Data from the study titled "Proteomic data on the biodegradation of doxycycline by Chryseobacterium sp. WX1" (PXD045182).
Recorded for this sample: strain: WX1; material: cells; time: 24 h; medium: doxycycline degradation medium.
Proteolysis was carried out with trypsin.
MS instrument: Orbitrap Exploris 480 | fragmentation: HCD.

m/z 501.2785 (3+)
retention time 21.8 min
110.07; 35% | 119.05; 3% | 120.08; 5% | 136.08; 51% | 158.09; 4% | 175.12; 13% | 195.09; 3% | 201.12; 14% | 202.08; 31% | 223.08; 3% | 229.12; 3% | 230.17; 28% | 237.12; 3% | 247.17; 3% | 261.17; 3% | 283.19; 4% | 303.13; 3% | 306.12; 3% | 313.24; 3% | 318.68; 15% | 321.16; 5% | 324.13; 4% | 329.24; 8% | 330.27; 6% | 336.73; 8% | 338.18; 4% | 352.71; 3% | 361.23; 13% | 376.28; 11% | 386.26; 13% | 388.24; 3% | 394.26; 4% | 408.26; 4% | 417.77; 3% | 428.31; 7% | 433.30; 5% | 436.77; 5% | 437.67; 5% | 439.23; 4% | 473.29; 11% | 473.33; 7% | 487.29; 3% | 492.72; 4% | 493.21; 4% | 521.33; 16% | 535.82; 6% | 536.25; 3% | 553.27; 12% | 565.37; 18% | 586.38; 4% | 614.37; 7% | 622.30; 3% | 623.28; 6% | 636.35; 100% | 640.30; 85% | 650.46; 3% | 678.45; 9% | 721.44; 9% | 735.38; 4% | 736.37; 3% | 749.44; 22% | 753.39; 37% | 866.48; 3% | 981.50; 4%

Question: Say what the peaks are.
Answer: y1 175.12 | y2 338.18 | y3 439.23 | y4 553.27 | y5 640.30 | y6 753.39 | y7 866.48 | y8 981.50 | b2 521.33 | b2²⁺ 261.17 | b3 636.35 | b3²⁺ 318.68 | b4 749.44 | y1-NH3 158.09 | y2-NH3 321.16 | y4-NH3 536.25 | y5-H2O 622.30 | y5-NH3 623.28 | y6-H2O 735.38 | y6-NH3 736.37 | a4 721.44 | IS internal 201.12 | DL internal 229.12 | SNT internal 303.13 | K(tmt)D internal 473.29 | K(tmt)DL internal 586.38 | immonium Y 136.08 | cleaved tag 230.17

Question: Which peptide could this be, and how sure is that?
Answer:
* YK(tmt)DLISNTYR | 99%

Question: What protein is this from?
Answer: Bifunctional (P)ppGpp synthetase/guanosine-3',5'-bis(Diphosphate) 3'-pyrophosphohydrolase (EG352_00405, A0AAD0YPB6, Chryseobacterium indologenes), residues 16 to 25; it is shared, with other genes numbering 5.